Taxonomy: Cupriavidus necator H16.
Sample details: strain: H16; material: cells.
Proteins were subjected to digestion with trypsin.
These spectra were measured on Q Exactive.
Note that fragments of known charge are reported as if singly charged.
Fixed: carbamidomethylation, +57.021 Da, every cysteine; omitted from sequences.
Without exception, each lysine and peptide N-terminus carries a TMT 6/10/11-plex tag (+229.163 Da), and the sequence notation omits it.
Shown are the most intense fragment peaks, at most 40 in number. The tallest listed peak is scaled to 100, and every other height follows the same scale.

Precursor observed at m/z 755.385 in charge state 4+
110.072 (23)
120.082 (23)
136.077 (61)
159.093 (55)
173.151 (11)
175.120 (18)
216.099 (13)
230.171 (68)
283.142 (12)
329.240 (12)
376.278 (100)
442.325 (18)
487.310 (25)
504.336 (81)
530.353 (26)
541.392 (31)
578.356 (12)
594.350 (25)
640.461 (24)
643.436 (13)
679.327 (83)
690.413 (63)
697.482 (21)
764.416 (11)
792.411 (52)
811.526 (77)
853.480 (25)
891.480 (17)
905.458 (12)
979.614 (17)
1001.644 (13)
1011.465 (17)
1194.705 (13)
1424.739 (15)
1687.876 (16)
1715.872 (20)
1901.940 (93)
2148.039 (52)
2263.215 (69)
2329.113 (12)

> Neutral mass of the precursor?
Applying (m/z − 1.00728) × 4 yields 3017.511 Da.

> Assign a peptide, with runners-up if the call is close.
DYGNIVETFRPGHADYTYWQK
Est. probability: 99%
Not ruled out: none

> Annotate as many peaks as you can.
- Imm-H, 110.072
- Imm-F, 120.082
- Imm-Y, 136.077
- Imm-W, 159.093
- tag ion, 230.171
- y1, 376.278
- y2-NH3, 487.310
- y2, 504.336
- b4, 679.327
- y3, 690.413
- a5, 764.416
- b5, 792.411
- y4, 853.480
- b6, 891.480
- b10, 1424.739
- a13, 1687.876
- b13, 1715.872
- b15, 1901.940
- b17-H2O, 2148.039
- b18, 2329.113